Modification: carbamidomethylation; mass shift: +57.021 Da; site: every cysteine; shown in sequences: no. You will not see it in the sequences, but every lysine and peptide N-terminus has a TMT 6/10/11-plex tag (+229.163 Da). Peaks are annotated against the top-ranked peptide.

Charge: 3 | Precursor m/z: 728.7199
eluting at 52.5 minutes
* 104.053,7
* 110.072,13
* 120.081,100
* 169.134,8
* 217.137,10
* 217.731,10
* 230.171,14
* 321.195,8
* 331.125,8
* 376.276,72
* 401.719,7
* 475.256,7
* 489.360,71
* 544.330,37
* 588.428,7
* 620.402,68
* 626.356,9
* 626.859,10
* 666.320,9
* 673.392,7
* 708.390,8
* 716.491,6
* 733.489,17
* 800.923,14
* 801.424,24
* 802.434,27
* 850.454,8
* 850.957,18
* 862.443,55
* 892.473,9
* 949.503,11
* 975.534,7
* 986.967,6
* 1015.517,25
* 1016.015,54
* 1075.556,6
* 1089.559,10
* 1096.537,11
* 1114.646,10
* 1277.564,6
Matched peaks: {"y6": 666.320, "y8 +PV": 862.443, "y9 +L": 975.534, "b4": 673.392, "b5 +E": 802.434, "b6 +F": 949.503, "b7 +M[+15.9949]": 1096.537, "imm. M": 104.053, "imm. F": 120.081, "cleaved tag": 230.171}
Putative peptide: LAMQEFM[+15.9949]ILPVGAESFR - 0.90
Chemical formula: C96[13C]4H159N22[15N]O27S2
Calculated monoisotopic mass: 2183.1322 Da
Matched intensity: 30%
Cleavages seen: 7 of 16
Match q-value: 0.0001
From protein: Gamma-enolase (Eno2, P07323)
Neutral mass: 2183.138 Da
Stretches of unproven order: L1-Q4, P10-V11, G12-R17
Probable second peptide in the scan: SINPLGGFVHYGEVTNDFIMLK (4+), giving y1 376.276, y2 489.360, b3 544.330, y3 620.402, y4 733.489, b9 1114.646

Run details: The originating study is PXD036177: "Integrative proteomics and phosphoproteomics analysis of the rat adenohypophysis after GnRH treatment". Species sampled: Rattus norvegicus. Protease used: trypsin. How were the spectra acquired? On Q Exactive HF, using HCD.